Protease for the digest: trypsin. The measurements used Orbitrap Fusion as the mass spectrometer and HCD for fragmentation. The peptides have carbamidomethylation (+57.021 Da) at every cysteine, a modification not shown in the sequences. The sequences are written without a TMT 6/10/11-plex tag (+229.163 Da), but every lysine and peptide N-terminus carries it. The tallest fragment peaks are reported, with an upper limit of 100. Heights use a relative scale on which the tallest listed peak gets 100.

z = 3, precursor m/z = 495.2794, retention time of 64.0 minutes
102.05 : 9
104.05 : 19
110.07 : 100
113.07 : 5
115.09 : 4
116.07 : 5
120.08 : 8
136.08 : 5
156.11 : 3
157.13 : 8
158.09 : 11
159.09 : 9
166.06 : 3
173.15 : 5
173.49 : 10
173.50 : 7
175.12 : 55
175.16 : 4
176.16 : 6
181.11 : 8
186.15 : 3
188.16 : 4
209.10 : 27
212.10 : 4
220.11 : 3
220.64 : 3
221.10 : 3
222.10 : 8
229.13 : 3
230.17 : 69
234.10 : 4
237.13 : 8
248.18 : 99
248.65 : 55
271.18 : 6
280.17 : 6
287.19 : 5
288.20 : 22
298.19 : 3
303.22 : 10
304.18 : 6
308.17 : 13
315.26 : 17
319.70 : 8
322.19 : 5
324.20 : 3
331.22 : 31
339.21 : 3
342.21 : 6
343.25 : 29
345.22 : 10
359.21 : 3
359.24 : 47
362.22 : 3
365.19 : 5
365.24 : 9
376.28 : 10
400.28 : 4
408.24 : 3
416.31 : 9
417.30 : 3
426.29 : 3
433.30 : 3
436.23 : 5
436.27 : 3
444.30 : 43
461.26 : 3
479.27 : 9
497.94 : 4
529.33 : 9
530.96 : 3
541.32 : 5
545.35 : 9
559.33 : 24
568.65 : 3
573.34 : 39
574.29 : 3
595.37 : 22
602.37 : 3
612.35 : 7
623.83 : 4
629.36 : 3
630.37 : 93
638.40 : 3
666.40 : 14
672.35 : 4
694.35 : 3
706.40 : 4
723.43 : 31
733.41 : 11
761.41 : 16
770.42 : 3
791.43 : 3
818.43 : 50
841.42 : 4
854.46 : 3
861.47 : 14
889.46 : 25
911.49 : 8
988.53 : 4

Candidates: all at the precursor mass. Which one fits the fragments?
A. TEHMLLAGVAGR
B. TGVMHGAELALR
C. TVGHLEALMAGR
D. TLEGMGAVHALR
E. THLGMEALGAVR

TLEGMGAVHALR (D).

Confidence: high, 99%
Ions assigned: {"110.07": "imm H", "630.37": "b4", "230.17": "cleaved tag", "175.12": "y1", "248.65": "y4²⁺", "818.43": "b6", "359.24": "y3", "444.30": "b2", "573.34": "b3", "723.43": "y7", "331.22": "b1", "209.10": "internal HA", "889.46": "b7", "595.37": "y5", "288.20": "y2", "104.05": "imm M", "761.41": "b5", "666.40": "y6", "861.47": "a7", "308.17": "internal AVH", "733.41": "a5", "158.09": "y1-NH3", "303.22": "a1", "416.31": "a2", "479.27": "y4-NH3", "102.05": "imm E", "545.35": "a3", "237.13": "internal VH", "911.49": "y9", "181.11": "internal HA-CO", "612.35": "b4-H2O", "342.21": "y3-NH3", "271.18": "y2-NH3", "322.19": "internal HAL", "365.19": "internal GAVH", "706.40": "y7-NH3", "988.53": "b8", "298.19": "y5²⁺", "602.37": "a4", "426.29": "b2-H2O", "854.46": "y8", "362.22": "y7²⁺"}